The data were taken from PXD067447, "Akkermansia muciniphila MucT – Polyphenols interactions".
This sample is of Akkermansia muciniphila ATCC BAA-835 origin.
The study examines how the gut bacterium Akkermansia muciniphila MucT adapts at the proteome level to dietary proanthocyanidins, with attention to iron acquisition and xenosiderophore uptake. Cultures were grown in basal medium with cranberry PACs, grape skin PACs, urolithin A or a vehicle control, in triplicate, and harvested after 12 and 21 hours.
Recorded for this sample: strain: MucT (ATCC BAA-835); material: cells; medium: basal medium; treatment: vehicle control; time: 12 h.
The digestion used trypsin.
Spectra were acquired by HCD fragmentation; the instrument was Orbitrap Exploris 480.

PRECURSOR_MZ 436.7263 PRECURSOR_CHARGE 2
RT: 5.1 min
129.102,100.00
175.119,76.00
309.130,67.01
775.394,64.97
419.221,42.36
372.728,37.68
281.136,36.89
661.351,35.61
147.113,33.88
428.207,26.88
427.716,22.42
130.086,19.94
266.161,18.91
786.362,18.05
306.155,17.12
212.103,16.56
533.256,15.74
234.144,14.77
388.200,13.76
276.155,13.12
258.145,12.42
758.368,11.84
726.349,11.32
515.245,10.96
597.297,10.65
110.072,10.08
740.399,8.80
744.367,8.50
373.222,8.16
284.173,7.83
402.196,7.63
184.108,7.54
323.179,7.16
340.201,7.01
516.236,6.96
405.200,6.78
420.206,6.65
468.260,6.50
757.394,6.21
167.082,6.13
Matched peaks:
- 147.113: y1
- 276.155: y2
- 405.200: y3
- 533.256: y4
- 661.351: y5
- 775.394: y6
- 388.200: y6++
- 212.103: b2
- 340.201: b3
- 468.260: b4
- 597.297: b5
- 129.102: y1-H2O
- 130.086: y1-NH3
- 258.145: y2-H2O
- 515.245: y4-H2O
- 758.368: y6-NH3
- 184.108: a2
Sequence: PNKQEEK
Match probability: 99%
Formula: C36H61N11O14 | Calculated mass: 871.4399 Da | Matched intensity: 45% | Cleavages seen: 6 of 6 | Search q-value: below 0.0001 | Taxon: Akkermansia muciniphila | Order not shown by the fragments: none